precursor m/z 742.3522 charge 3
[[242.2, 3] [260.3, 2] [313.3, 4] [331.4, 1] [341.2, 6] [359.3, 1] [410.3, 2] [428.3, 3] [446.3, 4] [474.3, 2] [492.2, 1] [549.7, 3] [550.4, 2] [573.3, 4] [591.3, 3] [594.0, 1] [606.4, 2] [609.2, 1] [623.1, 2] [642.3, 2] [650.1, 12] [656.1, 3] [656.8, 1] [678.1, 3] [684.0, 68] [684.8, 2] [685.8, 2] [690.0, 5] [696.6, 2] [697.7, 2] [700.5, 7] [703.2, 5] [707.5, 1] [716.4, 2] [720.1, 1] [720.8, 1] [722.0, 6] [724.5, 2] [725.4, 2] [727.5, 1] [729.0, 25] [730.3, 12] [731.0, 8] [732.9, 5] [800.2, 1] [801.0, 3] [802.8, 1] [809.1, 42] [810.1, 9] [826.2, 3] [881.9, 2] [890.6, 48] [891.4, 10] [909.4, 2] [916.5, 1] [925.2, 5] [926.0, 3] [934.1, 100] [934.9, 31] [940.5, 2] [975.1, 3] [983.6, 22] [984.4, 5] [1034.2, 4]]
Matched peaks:
mz,ion
650.1,y11++
700.5,y12++
729.0,y13++
809.1,y14++
934.1,y16++
983.6,y17++
1034.2,y18++
826.2,b8
242.2,b3-H2O
341.2,b4-H2O
591.3,b6-H2O
890.6,y15++ or b16++
Sequence: TGTVSYC[Carbamidomethyl]GTSLNC[Carbamidomethyl]QHIAVTR
Posterior probability: 0.99
Modified residues: carbamidomethylation on C7 and carbamidomethylation on C13; Formula: C91H149N29O32S2; Theoretical neutral mass: 2224.0365 Da; Mass error: -0.8 ppm; Matched intensity: 52%; Observed mass: 2224.035 Da; Residues whose order the peaks leave open: T1-G2, S5-Y6, S10-R20

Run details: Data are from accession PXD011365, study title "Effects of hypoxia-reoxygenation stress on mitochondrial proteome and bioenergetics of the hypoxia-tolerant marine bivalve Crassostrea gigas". The biological source of the sample is Magallana gigas. Sample details: material: gill mitochondria; extract: phosphoprotein-enriched mitochondrial proteins. The proteins were cleaved with trypsin. The fragment scans are low resolution (about ±0.5 m/z).